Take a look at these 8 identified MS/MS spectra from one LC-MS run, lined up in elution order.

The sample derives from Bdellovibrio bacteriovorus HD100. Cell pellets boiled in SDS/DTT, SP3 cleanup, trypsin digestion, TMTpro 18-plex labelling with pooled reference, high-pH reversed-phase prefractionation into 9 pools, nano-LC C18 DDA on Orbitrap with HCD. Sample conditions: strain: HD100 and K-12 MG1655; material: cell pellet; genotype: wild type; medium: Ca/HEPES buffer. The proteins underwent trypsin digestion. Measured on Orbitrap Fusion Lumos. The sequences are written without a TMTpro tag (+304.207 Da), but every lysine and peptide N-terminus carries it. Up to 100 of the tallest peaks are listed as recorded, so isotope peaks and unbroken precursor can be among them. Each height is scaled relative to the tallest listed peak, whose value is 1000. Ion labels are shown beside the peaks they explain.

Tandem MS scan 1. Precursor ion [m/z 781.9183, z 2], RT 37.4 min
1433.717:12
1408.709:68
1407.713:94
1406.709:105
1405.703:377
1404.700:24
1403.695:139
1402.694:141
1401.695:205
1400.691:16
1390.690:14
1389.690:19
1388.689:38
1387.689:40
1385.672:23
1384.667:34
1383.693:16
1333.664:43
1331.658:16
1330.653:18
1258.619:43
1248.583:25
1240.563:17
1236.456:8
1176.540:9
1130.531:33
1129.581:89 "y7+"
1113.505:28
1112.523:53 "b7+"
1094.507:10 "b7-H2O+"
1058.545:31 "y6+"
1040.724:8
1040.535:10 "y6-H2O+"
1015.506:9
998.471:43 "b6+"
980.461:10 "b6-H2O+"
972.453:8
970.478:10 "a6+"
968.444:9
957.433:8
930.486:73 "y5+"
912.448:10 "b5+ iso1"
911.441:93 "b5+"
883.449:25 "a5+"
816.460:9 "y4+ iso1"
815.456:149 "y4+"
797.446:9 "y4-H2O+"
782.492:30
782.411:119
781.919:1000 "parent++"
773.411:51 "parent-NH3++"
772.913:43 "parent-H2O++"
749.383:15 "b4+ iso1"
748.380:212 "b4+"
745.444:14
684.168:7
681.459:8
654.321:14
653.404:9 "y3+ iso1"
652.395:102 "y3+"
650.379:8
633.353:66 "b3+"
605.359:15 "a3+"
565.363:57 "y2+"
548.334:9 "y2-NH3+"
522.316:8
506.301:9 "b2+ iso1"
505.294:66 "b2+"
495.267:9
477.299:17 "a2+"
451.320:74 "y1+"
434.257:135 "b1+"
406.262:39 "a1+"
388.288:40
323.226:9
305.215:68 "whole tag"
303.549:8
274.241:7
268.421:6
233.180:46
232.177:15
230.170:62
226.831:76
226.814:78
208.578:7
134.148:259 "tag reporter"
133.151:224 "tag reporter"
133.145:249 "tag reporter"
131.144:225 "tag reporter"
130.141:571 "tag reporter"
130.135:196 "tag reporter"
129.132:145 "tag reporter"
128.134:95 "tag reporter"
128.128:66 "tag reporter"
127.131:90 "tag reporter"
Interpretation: EAQDYSNK - 99%
PTMs: only the fixed ones; Error: -0.8 ppm; Intensity explained: 68%

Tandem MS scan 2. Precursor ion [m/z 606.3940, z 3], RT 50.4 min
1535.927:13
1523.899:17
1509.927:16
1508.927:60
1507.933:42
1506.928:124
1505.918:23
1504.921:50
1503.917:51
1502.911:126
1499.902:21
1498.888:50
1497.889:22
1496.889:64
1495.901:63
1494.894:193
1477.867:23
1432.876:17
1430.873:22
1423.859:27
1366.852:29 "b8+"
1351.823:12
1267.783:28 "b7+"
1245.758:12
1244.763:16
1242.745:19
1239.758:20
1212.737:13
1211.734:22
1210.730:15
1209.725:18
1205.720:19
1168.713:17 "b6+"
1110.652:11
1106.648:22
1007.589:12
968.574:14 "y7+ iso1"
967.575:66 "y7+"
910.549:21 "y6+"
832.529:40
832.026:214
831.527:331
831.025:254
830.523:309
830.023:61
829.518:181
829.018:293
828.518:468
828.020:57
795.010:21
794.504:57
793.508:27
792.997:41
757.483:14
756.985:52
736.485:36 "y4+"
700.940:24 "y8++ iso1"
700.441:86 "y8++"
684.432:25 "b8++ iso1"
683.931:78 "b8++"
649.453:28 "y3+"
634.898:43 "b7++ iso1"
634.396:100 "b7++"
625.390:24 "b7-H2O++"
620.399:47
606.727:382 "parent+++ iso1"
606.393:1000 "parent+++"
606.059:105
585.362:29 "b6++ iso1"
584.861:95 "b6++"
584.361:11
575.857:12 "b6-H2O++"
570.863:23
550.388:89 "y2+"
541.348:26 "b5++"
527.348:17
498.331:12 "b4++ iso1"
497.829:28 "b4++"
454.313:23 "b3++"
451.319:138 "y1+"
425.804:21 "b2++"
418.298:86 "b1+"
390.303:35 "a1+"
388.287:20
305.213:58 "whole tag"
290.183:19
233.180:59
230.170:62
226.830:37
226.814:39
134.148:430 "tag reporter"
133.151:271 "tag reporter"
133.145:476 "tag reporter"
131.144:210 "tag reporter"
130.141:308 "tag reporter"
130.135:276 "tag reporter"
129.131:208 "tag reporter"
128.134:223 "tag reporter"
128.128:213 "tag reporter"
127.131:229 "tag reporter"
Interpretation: IKGSSSVVK - 99%
PTMs: only the fixed ones; Error: -0.1 ppm; Intensity explained: 57%

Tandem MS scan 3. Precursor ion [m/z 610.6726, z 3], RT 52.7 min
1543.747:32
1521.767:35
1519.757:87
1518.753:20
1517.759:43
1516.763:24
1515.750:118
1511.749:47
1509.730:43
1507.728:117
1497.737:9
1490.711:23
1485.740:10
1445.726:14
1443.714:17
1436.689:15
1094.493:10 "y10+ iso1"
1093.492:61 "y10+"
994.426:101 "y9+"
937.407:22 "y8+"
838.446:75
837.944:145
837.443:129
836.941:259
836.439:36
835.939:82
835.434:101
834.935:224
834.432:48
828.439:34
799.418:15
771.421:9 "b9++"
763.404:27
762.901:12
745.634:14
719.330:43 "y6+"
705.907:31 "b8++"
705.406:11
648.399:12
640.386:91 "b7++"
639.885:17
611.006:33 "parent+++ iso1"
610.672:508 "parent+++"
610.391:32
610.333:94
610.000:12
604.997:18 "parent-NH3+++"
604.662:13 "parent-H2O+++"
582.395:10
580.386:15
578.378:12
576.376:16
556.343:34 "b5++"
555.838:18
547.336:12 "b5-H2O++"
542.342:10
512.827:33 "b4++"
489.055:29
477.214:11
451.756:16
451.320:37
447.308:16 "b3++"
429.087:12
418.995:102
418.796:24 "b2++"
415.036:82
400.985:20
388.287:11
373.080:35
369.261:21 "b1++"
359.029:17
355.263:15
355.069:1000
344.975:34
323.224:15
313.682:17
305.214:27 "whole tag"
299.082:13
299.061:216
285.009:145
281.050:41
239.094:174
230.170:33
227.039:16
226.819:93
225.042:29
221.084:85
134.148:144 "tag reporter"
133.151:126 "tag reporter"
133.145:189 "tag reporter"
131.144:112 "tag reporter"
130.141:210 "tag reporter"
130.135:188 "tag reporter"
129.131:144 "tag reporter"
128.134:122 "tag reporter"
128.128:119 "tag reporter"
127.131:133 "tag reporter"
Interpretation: KVGMSPAMMNR - 90%
PTMs: only the fixed ones; Error: -0.6 ppm; Intensity explained: 37%

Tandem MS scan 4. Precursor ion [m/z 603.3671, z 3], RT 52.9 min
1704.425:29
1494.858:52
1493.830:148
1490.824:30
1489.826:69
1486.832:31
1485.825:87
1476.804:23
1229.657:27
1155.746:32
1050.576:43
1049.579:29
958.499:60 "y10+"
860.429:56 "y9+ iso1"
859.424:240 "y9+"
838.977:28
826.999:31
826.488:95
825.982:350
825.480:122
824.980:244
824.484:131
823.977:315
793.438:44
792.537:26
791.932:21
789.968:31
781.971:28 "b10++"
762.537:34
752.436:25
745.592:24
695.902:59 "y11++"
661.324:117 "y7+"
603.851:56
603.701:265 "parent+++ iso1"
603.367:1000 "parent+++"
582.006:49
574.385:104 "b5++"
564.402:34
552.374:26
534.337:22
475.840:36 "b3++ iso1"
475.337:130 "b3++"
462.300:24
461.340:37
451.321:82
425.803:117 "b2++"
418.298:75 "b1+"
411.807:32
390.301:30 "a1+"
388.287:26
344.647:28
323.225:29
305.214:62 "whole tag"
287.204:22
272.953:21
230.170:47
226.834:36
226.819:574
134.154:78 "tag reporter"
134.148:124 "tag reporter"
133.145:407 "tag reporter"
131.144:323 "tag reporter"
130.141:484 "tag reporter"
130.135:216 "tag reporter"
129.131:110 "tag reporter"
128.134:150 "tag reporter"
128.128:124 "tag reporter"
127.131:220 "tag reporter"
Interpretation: LKVPTPGSSSAR - 90%
PTMs: only the fixed ones; Error: -1.0 ppm; Intensity explained: 59%

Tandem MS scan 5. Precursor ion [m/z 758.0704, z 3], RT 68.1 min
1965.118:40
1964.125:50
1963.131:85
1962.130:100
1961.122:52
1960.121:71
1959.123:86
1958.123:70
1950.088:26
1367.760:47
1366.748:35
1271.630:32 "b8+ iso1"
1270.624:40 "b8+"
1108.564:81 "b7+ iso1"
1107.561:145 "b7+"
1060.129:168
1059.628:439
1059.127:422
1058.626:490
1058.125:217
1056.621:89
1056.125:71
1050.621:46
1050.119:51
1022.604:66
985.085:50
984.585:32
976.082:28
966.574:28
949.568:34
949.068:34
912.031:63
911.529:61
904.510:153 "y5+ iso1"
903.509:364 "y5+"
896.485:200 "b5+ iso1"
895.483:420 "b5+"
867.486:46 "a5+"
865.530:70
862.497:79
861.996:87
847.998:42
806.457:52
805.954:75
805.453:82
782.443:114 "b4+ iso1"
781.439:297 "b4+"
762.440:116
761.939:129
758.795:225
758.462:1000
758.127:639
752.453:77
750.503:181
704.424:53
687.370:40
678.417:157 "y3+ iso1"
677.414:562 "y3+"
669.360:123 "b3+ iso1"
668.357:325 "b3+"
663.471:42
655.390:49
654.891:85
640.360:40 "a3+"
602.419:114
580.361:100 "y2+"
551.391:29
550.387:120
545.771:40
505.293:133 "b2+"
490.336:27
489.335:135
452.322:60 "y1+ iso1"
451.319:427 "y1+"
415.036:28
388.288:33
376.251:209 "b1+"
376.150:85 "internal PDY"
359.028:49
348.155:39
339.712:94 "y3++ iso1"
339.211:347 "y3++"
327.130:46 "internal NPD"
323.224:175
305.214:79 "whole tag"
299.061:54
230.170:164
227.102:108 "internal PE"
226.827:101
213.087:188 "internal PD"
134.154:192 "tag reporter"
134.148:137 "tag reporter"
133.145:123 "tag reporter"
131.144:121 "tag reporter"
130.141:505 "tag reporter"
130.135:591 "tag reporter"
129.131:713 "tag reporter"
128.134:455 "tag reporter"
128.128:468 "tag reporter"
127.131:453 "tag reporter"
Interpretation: AEYINPDYVPEPEK - 99%
PTMs: only the fixed ones; Error: -1.2 ppm; Intensity explained: 55%

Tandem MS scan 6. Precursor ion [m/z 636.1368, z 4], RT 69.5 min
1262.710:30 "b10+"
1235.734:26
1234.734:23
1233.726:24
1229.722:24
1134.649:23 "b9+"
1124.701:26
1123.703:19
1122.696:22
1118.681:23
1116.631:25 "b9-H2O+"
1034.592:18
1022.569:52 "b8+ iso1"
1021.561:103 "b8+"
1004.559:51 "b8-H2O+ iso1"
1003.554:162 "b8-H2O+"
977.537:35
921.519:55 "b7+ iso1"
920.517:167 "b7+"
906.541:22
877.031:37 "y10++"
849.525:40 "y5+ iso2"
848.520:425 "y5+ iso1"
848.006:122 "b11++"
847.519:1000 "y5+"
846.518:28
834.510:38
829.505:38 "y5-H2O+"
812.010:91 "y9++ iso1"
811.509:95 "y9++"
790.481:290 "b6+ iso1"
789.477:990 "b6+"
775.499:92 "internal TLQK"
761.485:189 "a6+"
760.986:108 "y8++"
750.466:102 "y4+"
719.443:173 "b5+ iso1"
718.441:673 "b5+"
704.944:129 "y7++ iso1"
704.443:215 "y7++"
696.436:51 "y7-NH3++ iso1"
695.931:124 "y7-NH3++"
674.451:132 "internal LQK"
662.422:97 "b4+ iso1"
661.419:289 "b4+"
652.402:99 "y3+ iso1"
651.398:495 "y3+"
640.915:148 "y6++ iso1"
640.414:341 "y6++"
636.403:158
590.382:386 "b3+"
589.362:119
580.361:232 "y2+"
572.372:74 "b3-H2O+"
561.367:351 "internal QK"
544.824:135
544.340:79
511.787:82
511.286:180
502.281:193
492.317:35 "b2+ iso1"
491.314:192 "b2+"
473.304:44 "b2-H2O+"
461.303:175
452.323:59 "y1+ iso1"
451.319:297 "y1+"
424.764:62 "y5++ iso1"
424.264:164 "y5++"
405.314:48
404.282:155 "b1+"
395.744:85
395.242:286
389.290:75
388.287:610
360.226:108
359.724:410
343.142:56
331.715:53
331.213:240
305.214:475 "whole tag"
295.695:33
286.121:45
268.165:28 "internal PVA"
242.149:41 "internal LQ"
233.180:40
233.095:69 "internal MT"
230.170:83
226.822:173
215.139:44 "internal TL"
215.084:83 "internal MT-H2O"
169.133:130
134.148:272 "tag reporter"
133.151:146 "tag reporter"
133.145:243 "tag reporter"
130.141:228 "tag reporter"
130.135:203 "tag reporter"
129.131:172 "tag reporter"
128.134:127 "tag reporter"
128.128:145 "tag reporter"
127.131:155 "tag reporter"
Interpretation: VSVAGAMTLQKPVAEK - 99%
PTMs: only the fixed ones; Error: -0.0 ppm; Intensity explained: 75%

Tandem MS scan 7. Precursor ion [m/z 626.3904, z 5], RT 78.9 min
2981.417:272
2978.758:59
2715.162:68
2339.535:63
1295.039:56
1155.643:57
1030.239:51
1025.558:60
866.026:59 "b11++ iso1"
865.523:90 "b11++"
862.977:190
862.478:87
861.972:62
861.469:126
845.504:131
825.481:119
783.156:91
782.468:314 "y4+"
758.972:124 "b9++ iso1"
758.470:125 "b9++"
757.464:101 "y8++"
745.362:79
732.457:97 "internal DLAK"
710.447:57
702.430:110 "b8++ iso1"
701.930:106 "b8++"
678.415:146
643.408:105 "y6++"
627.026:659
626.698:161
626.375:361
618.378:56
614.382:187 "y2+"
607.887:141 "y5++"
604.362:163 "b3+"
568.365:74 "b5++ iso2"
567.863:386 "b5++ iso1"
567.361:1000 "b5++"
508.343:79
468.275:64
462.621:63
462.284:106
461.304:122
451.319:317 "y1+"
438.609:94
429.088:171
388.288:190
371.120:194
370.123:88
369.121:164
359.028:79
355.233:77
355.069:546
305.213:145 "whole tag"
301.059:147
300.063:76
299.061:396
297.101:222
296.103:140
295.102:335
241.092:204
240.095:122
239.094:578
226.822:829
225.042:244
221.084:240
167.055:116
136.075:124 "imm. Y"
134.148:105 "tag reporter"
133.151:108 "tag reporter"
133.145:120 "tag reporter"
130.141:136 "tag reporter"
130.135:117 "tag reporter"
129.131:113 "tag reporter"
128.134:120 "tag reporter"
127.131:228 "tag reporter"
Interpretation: LADPKPTALVDLAKPAYK - 99%
PTMs: only the fixed ones; Error: -0.2 ppm; Intensity explained: 36%

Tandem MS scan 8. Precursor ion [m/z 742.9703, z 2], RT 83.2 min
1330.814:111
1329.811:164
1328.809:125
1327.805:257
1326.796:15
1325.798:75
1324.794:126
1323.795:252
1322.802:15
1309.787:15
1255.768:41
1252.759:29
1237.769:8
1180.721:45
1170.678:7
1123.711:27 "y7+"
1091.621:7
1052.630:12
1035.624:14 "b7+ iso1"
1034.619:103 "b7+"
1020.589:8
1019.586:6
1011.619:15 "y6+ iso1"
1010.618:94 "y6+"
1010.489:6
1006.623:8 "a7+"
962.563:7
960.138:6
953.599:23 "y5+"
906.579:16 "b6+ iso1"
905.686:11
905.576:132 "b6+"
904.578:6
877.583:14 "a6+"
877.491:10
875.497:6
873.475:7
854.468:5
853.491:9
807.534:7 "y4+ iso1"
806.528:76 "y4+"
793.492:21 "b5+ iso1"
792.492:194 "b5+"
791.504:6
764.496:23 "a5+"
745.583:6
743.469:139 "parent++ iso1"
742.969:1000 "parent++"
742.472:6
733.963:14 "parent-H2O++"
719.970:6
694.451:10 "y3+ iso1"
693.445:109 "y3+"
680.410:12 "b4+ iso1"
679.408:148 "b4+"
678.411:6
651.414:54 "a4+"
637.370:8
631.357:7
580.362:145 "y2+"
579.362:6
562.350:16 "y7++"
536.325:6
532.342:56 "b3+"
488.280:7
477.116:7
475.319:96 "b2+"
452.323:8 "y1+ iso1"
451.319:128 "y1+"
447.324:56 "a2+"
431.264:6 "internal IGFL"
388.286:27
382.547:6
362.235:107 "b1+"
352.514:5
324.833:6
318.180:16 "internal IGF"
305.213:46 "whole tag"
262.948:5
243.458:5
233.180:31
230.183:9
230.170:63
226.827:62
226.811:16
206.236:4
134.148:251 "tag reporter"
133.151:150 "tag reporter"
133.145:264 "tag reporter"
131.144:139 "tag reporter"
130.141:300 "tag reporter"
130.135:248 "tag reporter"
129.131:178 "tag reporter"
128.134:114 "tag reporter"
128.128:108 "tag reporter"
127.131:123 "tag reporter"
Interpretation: GIGFLIEK - 99%
PTMs: only the fixed ones; Error: +0.1 ppm; Intensity explained: 74%